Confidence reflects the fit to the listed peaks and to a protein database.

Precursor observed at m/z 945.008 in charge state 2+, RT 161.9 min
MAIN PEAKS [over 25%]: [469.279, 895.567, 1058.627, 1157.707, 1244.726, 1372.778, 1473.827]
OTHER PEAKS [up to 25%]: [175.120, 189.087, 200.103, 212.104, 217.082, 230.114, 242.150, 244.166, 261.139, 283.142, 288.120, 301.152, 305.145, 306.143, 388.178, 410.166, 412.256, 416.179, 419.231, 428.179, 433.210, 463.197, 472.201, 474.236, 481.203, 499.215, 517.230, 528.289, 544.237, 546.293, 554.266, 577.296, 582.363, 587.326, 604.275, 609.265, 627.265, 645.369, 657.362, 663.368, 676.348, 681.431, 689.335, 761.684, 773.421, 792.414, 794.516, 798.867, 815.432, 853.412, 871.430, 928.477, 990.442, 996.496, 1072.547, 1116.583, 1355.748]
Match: SEAQTQSVYTLVLGPAPK
Reliability: confident, 99%
Modifications: none
Monoisotopic mass: 1887.9942 Da
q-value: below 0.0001
Measured neutral mass: 1888.001 Da
Fragment annotation: a2 = 189.087, int AQ = 200.103, int QT-H2O = 212.104, b2 = 217.082, int QT = 230.114, y2 = 244.166, int AQT-H2O = 283.142, b3 = 288.120, int AQT = 301.152, y4 = 412.256, b4 = 416.179, y5 = 469.279, b5-H2O = 499.215, b5 = 517.230, y6 = 582.363, y7 = 681.431, y8 = 794.516, y9 = 895.567, y10 = 1058.627, y11 = 1157.707, y12 = 1244.726, y13 = 1372.778, y14 = 1473.827

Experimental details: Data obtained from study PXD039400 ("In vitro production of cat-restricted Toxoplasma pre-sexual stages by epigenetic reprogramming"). Species in the dataset: Homo sapiens and Toxoplasma gondii RH. Protease used: trypsin. Mass spectrometer used: Q Exactive HF.